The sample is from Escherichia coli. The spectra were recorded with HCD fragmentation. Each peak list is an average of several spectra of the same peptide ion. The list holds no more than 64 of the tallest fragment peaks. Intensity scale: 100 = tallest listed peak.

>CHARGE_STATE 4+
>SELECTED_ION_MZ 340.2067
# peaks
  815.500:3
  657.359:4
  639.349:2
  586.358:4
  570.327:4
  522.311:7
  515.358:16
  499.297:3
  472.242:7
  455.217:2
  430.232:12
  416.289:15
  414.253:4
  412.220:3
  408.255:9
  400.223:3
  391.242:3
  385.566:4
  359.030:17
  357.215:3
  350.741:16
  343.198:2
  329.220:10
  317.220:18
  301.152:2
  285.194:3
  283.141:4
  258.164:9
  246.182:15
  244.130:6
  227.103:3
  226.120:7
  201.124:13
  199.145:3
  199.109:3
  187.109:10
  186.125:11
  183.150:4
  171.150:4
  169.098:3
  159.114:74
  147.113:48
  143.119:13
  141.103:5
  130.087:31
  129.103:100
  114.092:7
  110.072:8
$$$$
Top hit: SVKDLDGKVVAVK
Confidence: 99%
Other contenders: none in contention
PTMs: none
Elemental formula: C60H108N16O19
Explained intensity: 77%
Bonds covered: 10 of 12
Protein: Glutamine-binding periplasmic protein (glnH, P0AEQ3)
Protein positions: 125-137
Species: Escherichia coli
Identified fragments:
y(1) 147.113
y(2) 246.182
y(3) 317.220
y(3)²⁺ 159.114
y(4) 416.289
y(5) 515.358
y(7)²⁺ 350.741
y(8) 815.500
y(8)²⁺ 408.255
y(10)²⁺ 522.311
y(11)²⁺ 586.358
y(11)³⁺ 391.242
b(2) 187.109
b(4) 430.232
y(1)-H2O 129.103
y(1)-NH3 130.087
b(2)-H2O 169.098
b(4)-H2O 412.220
internal VV-CO 171.150
internal GK 186.125
internal VV 199.145
internal KD 244.130
internal GKV 285.194
internal DGK 301.152
internal VKD 343.198
internal KDL 357.215
internal DGKV 400.223
internal KDLD 472.242